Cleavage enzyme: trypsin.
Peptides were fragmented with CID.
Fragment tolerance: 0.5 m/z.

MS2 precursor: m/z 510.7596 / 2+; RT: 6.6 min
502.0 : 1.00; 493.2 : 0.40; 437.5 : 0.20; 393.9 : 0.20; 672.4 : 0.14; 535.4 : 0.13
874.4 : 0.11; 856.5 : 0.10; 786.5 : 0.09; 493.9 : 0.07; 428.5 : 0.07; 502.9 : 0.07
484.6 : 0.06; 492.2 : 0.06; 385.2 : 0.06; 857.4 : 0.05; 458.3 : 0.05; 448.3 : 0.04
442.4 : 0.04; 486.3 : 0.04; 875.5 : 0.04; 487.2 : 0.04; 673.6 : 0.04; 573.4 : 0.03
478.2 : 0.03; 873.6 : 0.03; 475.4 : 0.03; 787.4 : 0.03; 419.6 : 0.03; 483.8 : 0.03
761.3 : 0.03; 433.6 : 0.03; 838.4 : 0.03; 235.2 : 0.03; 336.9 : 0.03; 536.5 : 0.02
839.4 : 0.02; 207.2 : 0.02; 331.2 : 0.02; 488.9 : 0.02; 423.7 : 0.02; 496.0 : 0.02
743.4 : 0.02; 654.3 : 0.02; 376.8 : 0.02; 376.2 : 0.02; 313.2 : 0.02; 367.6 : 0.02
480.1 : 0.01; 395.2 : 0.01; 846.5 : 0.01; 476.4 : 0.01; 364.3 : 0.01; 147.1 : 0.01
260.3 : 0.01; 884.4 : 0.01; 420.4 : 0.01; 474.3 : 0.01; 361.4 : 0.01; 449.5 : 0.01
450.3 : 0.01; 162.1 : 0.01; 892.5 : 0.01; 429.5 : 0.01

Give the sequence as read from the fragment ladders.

The precursor ion (m/z 510.7596, charge 2+) has a neutral mass of 1019.505 Da.

Take water plus a proton (19.018) as the start and read the y series from the C-terminus:
y2 260.3: +241.3 = a gap, perhaps K/Q + L/I
y4 448.3: +188.0 = a gap, perhaps G + M, or S + T
y5 535.4: +87.1 = S
y6 672.4: +137.0 = H
y7 786.5: +114.1 = N
y8 873.6: +87.1 = S
From the last y ion to the whole peptide (MH+): 146.9 = F

b series, reading in from the N-terminus, initial value a proton (1.007):
b? 235.2: +234.2 = unidentified residues
b? 486.3: +251.1 = a gap, perhaps H + N
b? 573.4: +87.1 = S
b? 761.3: +187.9 = a gap, perhaps G + M, or S + T
b? 874.4: +113.1 = L/I
The whole peptide (MH+ - H2O) lies 128.1 above the last b ion, matching K/Q

Sequence with mass gaps: FSNHS{187.9}L(K/Q). L stands for leucine or isoleucine, which have the same mass.

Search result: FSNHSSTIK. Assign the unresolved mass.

187.9 = ST (calculated 188.080)
Total: 1019.504 Da calculated, 1019.505 Da from the precursor.

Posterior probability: 99%
Ion assignments: y2 +IK at 260.3 | y4 +ST at 448.3 | y5 +S at 535.4 | y6 +H at 672.4 | y6^2 at 336.9 | y7 +N at 786.5 | y7^2 at 393.9 | y8 +S at 873.6 | y8^2 at 437.5 | b2 +FS at 235.2 | b4 +NH at 486.3 | b5 +S at 573.4 | b7 +ST at 761.3 | b8 +I at 874.4 | b3-H2O at 331.2 | a2 at 207.2 | a4 at 458.3 | b8-H2O or y8-NH3 at 856.5 | p-H2O^2 at 502.0 | y5+i at 536.5 | y6+i at 673.6 | y7+i at 787.4 | b8+i at 875.5